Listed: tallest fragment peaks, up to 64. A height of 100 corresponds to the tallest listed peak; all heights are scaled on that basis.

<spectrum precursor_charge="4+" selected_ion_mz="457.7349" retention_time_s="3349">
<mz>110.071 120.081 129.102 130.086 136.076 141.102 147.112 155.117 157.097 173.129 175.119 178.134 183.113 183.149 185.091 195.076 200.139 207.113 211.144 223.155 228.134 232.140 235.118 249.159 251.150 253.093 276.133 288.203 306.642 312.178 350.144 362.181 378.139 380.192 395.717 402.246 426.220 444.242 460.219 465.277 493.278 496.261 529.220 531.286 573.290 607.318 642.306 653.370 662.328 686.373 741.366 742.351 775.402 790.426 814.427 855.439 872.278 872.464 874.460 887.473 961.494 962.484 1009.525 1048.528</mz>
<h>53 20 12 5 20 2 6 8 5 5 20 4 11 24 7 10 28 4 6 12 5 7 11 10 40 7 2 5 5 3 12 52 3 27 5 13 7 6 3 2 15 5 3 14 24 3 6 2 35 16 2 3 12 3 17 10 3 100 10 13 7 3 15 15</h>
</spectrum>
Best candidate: HLEINPDHPIMENLR
How sure: 99%
Mods: none | Molecular formula: C79H126N24O24S | Monoisotopic mass: 1826.9098 Da | Mass error: +0.4 ppm | Backbone bonds with an ion: 11 of 14 | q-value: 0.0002 | Observed mass: 1826.910 Da | Residues the ladder does not order: H1-L2, P6-D7, P9-I10
Explained peaks:
- immonium H, 110.071
- y1, 175.119
- PI-CO internal, 183.149
- IN-CO internal, 200.139
- PI internal, 211.144
- a2, 223.155
- IN internal, 228.134
- HP internal, 235.118
- b2, 251.150
- DH internal, 253.093
- y2, 288.203
- PDH internal, 350.144
- b3-H2O, 362.181
- b3, 380.192
- y3, 402.246
- b4, 493.278
- y8-H2O^2, 496.261
- y4, 531.286
- b5, 607.318
- y5, 662.328
- y7-NH3, 855.439
- y7, 872.464
- y8, 1009.525

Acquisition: This one is from Apis mellifera. Proteins were proteolysed with trypsin. Acquisition instrument: Q Exactive.